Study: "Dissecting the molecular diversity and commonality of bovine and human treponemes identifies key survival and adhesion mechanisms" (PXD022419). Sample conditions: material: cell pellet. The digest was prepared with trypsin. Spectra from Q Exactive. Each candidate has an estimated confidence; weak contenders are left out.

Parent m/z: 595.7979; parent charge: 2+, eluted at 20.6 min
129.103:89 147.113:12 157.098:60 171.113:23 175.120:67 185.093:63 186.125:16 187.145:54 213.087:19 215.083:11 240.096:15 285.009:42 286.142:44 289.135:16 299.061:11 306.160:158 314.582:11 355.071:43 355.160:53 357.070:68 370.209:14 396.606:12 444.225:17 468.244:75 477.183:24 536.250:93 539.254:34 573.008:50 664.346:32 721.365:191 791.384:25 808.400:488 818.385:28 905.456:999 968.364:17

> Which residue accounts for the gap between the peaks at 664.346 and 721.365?
The gap is 57.019, which matches glycine (G), residue mass 57.021.

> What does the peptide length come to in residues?
A total of 11 residues.

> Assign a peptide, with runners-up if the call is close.
IGDPSGKTEMR (secure, 99%)

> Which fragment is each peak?
* 175.12 = y1
* 306.16 = y2
* 536.25 = y4
* 664.35 = y5
* 721.37 = y6
* 808.40 = y7
* 905.46 = y8
* 539.25 = y10^2+
* 171.11 = b2
* 286.14 = b3
* 289.14 = y2-17
* 444.23 = y8-18^2+
* 157.10 = internal PS-28
* 185.09 = internal PS
* 186.13 = internal GK
* 213.09 = internal DP
* 370.21 = internal PSGK

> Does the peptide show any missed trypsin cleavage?
1 altogether: after K7.

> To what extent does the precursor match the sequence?
The computed m/z is 595.7953; the error is therefore +4.3 ppm.

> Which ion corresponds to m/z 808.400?
That peak, m/z 808.400, is y7: the last 7 residues (SGKTEMR), charge 1+.

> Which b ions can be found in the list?
b2 and b3.